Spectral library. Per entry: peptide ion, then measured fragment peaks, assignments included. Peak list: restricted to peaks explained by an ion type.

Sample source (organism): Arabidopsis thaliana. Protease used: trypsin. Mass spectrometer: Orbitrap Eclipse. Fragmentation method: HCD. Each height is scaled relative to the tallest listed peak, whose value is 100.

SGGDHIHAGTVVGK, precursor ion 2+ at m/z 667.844
-----
129.101/29 y1-18
130.086/21 y1-17
147.112/26 y1
186.124/24 y2-18
204.134/100 y2
303.202/61 y3
426.169/25 a5
454.168/49 b5
458.207/50 b10-18(2+)
467.211/47 b10(2+)
509.793/35 y10(2+)
516.753/22 b11(2+)
567.247/42 b6
631.380/22 y7
658.844/30 precursor-18(2+)
704.308/33 b7
768.430/64 y8
775.351/23 b8
881.516/27 y9
915.398/29 b10-18
933.422/30 b10
1131.554/37 b12
-----
Conf.: confident, 99%

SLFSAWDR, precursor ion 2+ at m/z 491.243
-----
86.096/21 imm L/I
120.081/48 imm F
159.092/4 imm W
173.128/100 a2
175.119/18 y1
201.123/26 b2
207.114/5 internal FS-28
217.097/4 internal FS-18
235.107/5 internal FS
290.145/3 y2
348.191/3 b3
459.198/3 y3-17
476.226/11 y3
547.262/18 y4
616.280/2 y5-18
634.293/56 y5
763.344/5 y6-18
781.361/69 y6
-----
Conf.: confident, 99%